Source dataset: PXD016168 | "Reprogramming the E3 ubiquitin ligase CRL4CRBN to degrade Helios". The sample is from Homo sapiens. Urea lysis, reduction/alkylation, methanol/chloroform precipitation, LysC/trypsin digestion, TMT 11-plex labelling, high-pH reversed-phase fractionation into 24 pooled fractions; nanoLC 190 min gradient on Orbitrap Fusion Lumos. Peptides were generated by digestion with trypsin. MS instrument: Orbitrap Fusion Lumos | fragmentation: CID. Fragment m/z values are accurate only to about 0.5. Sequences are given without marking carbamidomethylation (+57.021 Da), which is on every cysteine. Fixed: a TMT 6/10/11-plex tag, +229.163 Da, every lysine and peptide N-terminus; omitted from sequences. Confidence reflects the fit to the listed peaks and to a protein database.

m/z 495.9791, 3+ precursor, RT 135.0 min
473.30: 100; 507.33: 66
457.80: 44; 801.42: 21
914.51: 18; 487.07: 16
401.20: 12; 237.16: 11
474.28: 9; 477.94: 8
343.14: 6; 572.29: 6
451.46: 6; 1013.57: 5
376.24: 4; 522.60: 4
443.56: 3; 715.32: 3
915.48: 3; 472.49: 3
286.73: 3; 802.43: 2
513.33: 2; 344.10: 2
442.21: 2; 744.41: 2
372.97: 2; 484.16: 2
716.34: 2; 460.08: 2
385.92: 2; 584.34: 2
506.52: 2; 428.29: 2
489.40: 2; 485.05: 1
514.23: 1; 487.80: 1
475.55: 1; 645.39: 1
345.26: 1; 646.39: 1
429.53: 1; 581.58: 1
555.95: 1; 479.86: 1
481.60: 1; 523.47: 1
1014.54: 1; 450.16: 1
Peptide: INGMVGLVPK - 99%
Modified residues: only the fixed ones
Elemental formula: C62[13C]8H122N14[15N]2O16S
Calculated mass: 1484.9155 Da
Error: +0.0 ppm
Explained intensity: 82%
Organism: Homo sapiens
Observed mass: 1484.915 Da
Marked peaks:
473.30: 100 [y2]; 507.33: 66 [b8(2+)]
457.80: 44 [b7(2+)]; 801.42: 21 [b6]
914.51: 18 [b7]; 487.07: 16 [y7(2+)]
401.20: 12 [b6(2+)]; 237.16: 11 [y2(2+)]
474.28: 9 [y2 M+1]; 477.94: 8 [y7-H2O(2+)]
343.14: 6 [?]; 572.29: 6 [?]
451.46: 6 [?]; 1013.57: 5 [b8]
376.24: 4 [y1]; 522.60: 4 [?]
443.56: 3 [?]; 715.32: 3 [?]
915.48: 3 [b7 M+1]; 472.49: 3 [?]
286.73: 3 [y3(2+)]; 802.43: 2 [b6 M+1]
513.33: 2 [?]; 344.10: 2 [?]
442.21: 2 [?]; 744.41: 2 [b5]
372.97: 2 [?]; 484.16: 2 [?]
716.34: 2 [?]; 460.08: 2 [?]
385.92: 2 [?]; 584.34: 2 [?]
506.52: 2 [?]; 428.29: 2 [?]
489.40: 2 [?]; 485.05: 1 [?]
514.23: 1 [?]; 487.80: 1 [?]
475.55: 1 [?]; 645.39: 1 [?]
345.26: 1 [?]; 646.39: 1 [?]
429.53: 1 [?]; 581.58: 1 [?]
555.95: 1 [?]; 479.86: 1 [?]
481.60: 1 [?]; 523.47: 1 [?]
1014.54: 1 [b8 M+1]; 450.16: 1 [?]